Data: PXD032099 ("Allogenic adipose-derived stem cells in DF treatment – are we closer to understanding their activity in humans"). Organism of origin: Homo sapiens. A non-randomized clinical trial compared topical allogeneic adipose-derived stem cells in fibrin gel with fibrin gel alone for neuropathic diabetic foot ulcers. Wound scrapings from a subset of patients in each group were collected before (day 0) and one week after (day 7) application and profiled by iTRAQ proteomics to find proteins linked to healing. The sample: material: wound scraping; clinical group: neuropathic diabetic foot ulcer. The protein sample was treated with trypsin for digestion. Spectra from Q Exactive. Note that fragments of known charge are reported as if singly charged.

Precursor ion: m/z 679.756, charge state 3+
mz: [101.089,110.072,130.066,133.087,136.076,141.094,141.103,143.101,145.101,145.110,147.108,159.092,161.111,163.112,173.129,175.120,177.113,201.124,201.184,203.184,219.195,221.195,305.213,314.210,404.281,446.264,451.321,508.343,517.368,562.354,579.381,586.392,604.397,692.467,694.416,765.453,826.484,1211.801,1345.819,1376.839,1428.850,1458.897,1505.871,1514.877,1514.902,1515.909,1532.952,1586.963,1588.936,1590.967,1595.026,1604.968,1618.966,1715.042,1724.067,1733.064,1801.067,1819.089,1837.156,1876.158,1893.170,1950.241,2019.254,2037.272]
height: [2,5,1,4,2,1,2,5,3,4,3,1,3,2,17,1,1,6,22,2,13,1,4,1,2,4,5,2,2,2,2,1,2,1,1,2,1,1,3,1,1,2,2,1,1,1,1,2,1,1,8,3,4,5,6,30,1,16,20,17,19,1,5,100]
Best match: SILENLRSK[+304.2054]IQK[+304.2054]
ID confidence: confident
Modifications: an iTRAQ 8-plex tag on K9 and an iTRAQ 8-plex tag on K12 | Bonds covered: 8 of 11 | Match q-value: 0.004 | Taxon: Homo sapiens | Neutral mass: 2036.246 Da
Peak identities:
451.32	y1
579.38	y2
692.47	y3
1211.80	y5
1595.03	y8
1724.07	y9
1837.16	y10
1950.24	y11
201.12	b2
314.21	b3
826.48	b7
1345.82	b9
1458.90	b10
1586.96	b11
562.35	y2-NH3
173.13	a2
2037.27	prec
305.21	tag ion